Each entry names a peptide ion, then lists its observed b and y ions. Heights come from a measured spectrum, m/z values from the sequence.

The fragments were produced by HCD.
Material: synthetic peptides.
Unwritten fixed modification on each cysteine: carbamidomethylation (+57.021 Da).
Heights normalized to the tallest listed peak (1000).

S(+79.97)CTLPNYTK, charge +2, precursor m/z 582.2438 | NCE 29
[147.113:70] "y1"
[248.160:60] "y2"
[311.663:20] "y5^2+"
[328.036:60] "b2"
[411.224:40] "y3"
[429.084:60] "b3"
[525.267:40] "y4"
[622.320:1000] "y5"
[735.404:150] "y6"
[836.451:110] "y7"

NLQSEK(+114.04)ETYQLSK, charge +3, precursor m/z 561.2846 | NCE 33
[147.113:300] "y1"
[228.134:420] "b2"
[234.145:1000] "y2"
[347.229:640] "y3"
[356.193:210] "b3"
[475.287:450] "y4"
[555.793:270] "y8^2+"
[638.351:600] "y5"
[663.830:140] "y10^2+"
[739.398:880] "y6"
[784.402:170] "y12^2+"
[868.441:780] "y7"
[1110.579:160] "y8"

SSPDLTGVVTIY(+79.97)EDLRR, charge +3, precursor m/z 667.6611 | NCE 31
[175.071:131] "b2"
[175.119:131] "y1"
[222.656:24] "y3^2+"
[280.169:24] "y4^2+"
[344.690:24] "y5^2+"
[444.304:36] "y3"
[573.271:179] "y8^2+"
[622.805:274] "y9^2+"
[672.340:119] "y10^2+"
[688.374:36] "y5"
[700.850:762] "y11^2+"
[751.374:1000] "y12^2+"
[807.916:750] "y13^2+"
[856.441:83] "b9"
[865.430:715] "y14^2+"
[913.956:524] "y15^2+"
[931.403:131] "y6"
[1044.487:83] "y7"
[1145.535:167] "y8"
[1244.604:107] "y9"

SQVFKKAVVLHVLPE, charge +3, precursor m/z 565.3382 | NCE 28
[148.060:20] "y1"
[216.098:130] "b2"
[245.113:1000] "y2"
[315.166:50] "b3"
[358.197:40] "y3"
[462.235:10] "b4"
[619.374:220] "b11^2+"
[668.909:440] "b12^2+"
[690.424:10] "y12^2+"
[725.451:690] "b13^2+"
[739.958:40] "y13^2+"
[1100.683:10] "b10"

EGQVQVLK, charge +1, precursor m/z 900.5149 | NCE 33
[147.113:100] "y1"
[260.197:130] "y2"
[315.130:1000] "b3"
[359.265:230] "y3"
[414.198:560] "b4"
[487.324:350] "y4"
[542.257:520] "b5"
[586.392:160] "y5"
[641.325:400] "b6"
[754.409:130] "b7"

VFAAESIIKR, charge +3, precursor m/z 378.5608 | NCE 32
[175.119:440] "y1"
[208.653:10] "y3^2+"
[247.144:100] "b2"
[265.195:20] "y4^2+"
[303.214:180] "y2"
[308.711:120] "y5^2+"
[318.181:20] "b3"
[373.232:70] "y6^2+"
[408.751:190] "y7^2+"
[416.298:420] "y3"
[444.269:120] "y8^2+"
[517.803:20] "y9^2+"
[529.382:250] "y4"
[616.414:1000] "y5"
[745.457:670] "y6"
[816.494:630] "y7"
[887.531:180] "y8"